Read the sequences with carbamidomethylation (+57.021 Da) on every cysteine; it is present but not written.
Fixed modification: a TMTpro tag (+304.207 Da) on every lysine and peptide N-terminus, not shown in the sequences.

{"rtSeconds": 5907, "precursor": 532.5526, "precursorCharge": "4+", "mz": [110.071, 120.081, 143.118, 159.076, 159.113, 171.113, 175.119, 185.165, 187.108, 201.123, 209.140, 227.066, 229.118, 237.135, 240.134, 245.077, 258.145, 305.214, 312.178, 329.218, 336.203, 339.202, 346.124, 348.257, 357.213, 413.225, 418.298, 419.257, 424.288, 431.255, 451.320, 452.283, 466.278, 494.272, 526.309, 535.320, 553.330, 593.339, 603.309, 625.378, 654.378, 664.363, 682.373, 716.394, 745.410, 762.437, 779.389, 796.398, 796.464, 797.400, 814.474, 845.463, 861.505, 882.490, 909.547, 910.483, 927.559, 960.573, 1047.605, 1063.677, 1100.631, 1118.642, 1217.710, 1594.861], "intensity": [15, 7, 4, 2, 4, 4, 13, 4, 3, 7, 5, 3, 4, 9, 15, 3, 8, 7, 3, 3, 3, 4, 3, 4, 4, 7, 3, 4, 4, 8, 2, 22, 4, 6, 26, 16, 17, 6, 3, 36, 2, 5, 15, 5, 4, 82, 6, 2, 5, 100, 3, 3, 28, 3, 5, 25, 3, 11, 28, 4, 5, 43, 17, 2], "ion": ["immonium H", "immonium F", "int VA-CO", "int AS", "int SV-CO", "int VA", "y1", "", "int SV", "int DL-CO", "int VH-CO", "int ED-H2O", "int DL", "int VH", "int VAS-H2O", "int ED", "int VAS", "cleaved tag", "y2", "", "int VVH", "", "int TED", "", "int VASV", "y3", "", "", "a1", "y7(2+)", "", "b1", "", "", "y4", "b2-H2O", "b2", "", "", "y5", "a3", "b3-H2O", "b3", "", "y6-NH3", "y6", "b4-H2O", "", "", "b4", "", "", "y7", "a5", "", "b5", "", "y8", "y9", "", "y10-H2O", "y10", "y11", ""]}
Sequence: FTEDLVASVVHVLTHR
ID confidence: 0.99
Other candidates: none close
Molecular formula: C90[13C]7H156N24[15N]2O27
Monoisotopic mass: 2126.1809 Da
Matched intensity: 89%
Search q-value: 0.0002
From protein: MTOR-associated protein MEAK7 (Meak7, A0ABK0LQB5)
Organism: Rattus norvegicus
Order not fixed by the main ion series: none

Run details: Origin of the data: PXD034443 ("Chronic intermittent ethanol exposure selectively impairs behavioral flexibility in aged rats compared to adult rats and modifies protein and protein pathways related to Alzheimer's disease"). Source species: Rattus norvegicus. Experimental condition: material: hippocampus; time: aged (70 weeks old at start); tmt mix: ethanol gavage and water gavage rats; fraction: 23. The enzyme used for digestion was trypsin. Instrument = Q Exactive HF.